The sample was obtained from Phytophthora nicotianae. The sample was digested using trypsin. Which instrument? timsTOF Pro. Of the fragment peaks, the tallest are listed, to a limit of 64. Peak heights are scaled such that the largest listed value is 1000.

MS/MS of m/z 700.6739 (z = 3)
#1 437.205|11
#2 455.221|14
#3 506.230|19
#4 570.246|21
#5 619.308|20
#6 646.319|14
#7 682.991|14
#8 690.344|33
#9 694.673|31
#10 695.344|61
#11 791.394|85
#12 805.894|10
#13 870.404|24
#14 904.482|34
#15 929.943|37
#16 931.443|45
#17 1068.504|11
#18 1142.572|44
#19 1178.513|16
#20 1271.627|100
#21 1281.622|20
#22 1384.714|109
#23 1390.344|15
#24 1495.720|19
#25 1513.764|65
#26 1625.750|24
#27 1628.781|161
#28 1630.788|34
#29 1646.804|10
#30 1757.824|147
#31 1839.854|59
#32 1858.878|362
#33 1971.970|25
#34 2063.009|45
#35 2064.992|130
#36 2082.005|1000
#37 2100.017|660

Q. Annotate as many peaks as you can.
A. 506.230 [y4], 619.308 [y5 +I], 690.344 [y6 +A], 791.394 [y7 +T], 904.482 [y8 +L], 1142.572 [y10 +TH], 1271.627 [y11 +E], 1384.714 [y12 +I], 1513.764 [y13 +E], 1628.781 [y14 +D], 1757.824 [y15 +E], 1858.878 [y16 +T], 929.943 [y16(2+)], 1971.970 [y17 +L], 805.894 [y14-18(2+)], 870.404 [y15-18(2+)], 455.221 [b4-17], 570.246 [b5-17], 646.319 [b11-18(2+)], 694.673 [parent-18(3+)], 2100.017 [parent]

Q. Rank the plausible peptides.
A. QLTEDEIETHLTAISERD (confident)

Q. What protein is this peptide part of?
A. Proteasome subunit alpha type (AM587_10015372, A0A0W8CP35), residues 238 to 255; number of other genes with the same peptide: 1.

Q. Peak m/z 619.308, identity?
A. It is y5 at m/z 619.308: the last 5 residues (ISERD), charge 1+.

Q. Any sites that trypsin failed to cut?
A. 1, located after R17.

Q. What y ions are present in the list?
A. y4, y5, y6, y7, y8, y10, y11, y12, y13, y14, y15, y16 and y17.